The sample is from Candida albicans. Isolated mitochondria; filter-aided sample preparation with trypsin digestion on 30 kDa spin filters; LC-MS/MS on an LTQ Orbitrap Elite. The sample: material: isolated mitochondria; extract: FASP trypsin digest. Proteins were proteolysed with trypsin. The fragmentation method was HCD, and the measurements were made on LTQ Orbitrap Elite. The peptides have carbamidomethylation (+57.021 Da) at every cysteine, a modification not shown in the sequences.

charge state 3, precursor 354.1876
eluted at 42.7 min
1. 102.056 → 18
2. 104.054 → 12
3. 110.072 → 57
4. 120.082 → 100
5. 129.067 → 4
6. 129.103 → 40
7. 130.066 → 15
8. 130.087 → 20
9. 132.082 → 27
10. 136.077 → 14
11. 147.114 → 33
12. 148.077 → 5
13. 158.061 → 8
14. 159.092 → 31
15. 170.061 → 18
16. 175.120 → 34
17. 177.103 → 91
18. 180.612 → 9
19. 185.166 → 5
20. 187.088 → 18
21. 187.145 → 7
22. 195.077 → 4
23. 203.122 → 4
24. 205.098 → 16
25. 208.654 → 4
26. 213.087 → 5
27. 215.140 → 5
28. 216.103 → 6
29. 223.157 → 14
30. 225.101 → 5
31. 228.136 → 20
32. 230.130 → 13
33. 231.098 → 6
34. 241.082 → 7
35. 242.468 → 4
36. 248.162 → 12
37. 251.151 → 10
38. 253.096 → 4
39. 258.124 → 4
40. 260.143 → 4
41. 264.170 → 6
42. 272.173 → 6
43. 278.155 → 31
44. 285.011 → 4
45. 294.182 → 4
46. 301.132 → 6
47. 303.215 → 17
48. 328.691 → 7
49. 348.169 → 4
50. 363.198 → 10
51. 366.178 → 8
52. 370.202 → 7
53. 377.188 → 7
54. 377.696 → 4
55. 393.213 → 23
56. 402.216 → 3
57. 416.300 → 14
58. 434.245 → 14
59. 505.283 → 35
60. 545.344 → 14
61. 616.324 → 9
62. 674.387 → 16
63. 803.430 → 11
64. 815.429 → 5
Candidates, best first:
#1 AWEEELKR (0.99)
PTMs: none; Precursor error: +5.7 ppm; Bond coverage: 6 of 7; From protein: Multiple drug resistance-associated protein-like transporter 1 (MLT1, Q5A762); Protein positions: 281-288; Organism: Candida albicans
What each peak is: 102.056 = immonium E, 159.092 = immonium W, 175.120 = y1, 208.654 = y3++, 230.130 = a2, 258.124 = b2, 264.170 = y4-H2O++, 303.215 = y2, 328.691 = y5-H2O++, 393.213 = y6-H2O++, 402.216 = y6++, 416.300 = y3, 545.344 = y4, 674.387 = y5, 803.430 = y6